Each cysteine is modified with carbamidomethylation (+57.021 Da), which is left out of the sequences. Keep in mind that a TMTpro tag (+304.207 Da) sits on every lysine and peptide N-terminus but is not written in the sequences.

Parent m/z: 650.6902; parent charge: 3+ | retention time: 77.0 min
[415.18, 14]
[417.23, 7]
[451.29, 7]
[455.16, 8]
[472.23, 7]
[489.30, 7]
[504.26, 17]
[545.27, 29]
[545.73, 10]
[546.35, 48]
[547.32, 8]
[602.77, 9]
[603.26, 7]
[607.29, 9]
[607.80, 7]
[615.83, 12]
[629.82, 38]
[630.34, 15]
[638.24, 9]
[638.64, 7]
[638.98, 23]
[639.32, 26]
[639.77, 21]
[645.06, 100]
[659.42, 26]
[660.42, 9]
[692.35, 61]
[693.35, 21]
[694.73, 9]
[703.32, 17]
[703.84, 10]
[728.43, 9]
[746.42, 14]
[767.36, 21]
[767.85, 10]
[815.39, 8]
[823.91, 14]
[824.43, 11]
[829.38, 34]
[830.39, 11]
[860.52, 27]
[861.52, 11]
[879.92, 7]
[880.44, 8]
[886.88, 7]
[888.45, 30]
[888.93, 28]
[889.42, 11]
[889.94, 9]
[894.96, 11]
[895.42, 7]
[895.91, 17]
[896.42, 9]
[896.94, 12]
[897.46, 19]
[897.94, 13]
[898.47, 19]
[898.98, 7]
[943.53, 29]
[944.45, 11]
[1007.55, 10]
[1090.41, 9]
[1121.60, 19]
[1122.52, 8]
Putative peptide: ALGISNFNHFQIER (0.99)
Modified residues: only the fixed ones; Chemical formula: C82[13C]7H137N23[15N]2O24; Bonds covered: 12 of 13; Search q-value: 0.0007; Stretches of unproven order: A1-L2
Interpreted peaks:
ion	m/z
y6++	415.18
y3	417.23
y7++	472.23
b2	489.30
b7++	504.26
y4	545.27
y8++	545.73
b3	546.35
b3 13C	547.32
y9++	602.77
b9++	629.82
prec-H2O+++	645.06
b4	659.42
b4 13C	660.42
y5	692.35
y5 13C	693.35
b10++	703.84
b5-H2O	728.43
b5	746.42
b11++	767.36
b12++	823.91
y6	829.38
y6 13C	830.39
b6	860.52
b6 13C	861.52
b13++	888.45
y7	943.53
y7 13C	944.45
b7	1007.55
b8	1121.60
b8 13C	1122.52

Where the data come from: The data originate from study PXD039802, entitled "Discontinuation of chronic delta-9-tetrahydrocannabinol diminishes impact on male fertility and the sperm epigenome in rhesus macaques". The origin of the sample is Macaca mulatta. Recorded for this sample: run type: fraction series; material: seminal fluid; mixed conditions: pre-THC, moderate THC, heavy THC and post-discontinuation samples plus pooled reference. The digestion used trypsin. Spectra from Orbitrap Fusion. MS2 resolution: low (0.5 m/z tolerance).